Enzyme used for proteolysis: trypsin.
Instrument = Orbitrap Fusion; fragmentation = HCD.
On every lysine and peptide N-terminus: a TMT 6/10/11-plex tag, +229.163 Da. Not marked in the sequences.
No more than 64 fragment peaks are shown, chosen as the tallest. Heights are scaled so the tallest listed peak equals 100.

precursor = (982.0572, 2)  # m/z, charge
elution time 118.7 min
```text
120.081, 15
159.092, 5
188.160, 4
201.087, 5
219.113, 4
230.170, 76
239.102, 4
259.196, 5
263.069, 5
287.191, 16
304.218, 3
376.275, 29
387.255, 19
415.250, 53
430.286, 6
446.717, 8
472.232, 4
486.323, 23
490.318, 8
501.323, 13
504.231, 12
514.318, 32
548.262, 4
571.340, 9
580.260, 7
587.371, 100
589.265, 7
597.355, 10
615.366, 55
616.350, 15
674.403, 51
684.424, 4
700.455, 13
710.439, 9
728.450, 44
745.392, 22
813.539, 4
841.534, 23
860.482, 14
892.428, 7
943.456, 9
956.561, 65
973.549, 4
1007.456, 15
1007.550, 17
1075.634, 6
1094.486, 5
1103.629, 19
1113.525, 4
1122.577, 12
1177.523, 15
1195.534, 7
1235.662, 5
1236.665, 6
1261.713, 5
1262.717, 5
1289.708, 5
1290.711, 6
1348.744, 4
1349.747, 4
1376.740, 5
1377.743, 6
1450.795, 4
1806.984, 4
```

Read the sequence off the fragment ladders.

Neutral mass 1962.100 Da (precursor m/z 982.0572, 2+).

y series, C-terminal residue first, counted from water plus a proton (19.018):
y1 376.275: +357.257 = K(+229.16)
y2 490.318: +114.043 = N
y3 587.371: +97.053 = P
y4 674.403: +87.032 = S
y5 860.482: +186.079 = W
y6 1007.550: +147.068 = F
y7 1122.577: +115.027 = D
y8 1235.662: +113.085 = L/I
y9 1348.744: +113.082 = L/I
Last y ion to MH+: 614.36 = a gap, not read here

b-ion ladder, read starting at the N-terminus, from a single proton (1.007):
b1 287.191: +286.184 = G with the terminal +229.16
b2 415.250: +128.059 = Q
b3 514.318: +99.068 = V
b4 615.366: +101.048 = T
b5 728.450: +113.084 = L/I
b6 841.534: +113.084 = L/I
b7 956.561: +115.027 = D
b8 1103.629: +147.068 = F
b9 1289.708: +186.079 = W
b10 1376.740: +87.032 = S
Last b ion to MH+ minus water: 568.36 = a gap, not read here

The peptide matched here is GQVTLIDFWSPNK; its mass is calculated as 1962.098 Da. The steps do not tell L from I, so the letters chosen there are not shown by the ladders.

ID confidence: 99%
Peaks accounted for: 120.081: imm. F, 159.092: imm. W, 230.170: whole tag, 259.196: a1, 287.191: b1, 376.275: y1, 387.255: a2, 415.250: b2, 486.323: a3, 490.318: y2, 514.318: b3, 587.371: y3, 597.355: b4-18, 615.366: b4, 674.403: y4, 700.455: a5, 710.439: b5-18, 728.450: b5, 813.539: a6, 841.534: b6, 860.482: y5, 956.561: b7, 973.549: parent-17^2+, 1007.550: y6, 1075.634: a8, 1103.629: b8, 1122.577: y7, 1235.662: y8, 1236.665: y8 isotope, 1261.713: a9, 1262.717: a9 isotope, 1289.708: b9, 1290.711: b9 isotope, 1348.744: y9, 1349.747: y9 isotope, 1376.740: b10, 1377.743: b10 isotope
Likely interfering peptide: SLADEM(ox)DSTFAELAGY, charge 2, m/z 982.95; its peaks: 239.102: y2, 430.286: b2, 501.323: b3, 616.350: b4, 745.392: b5, 892.428: b6, 1007.456: b7, 1094.486: b8, 1195.534: b9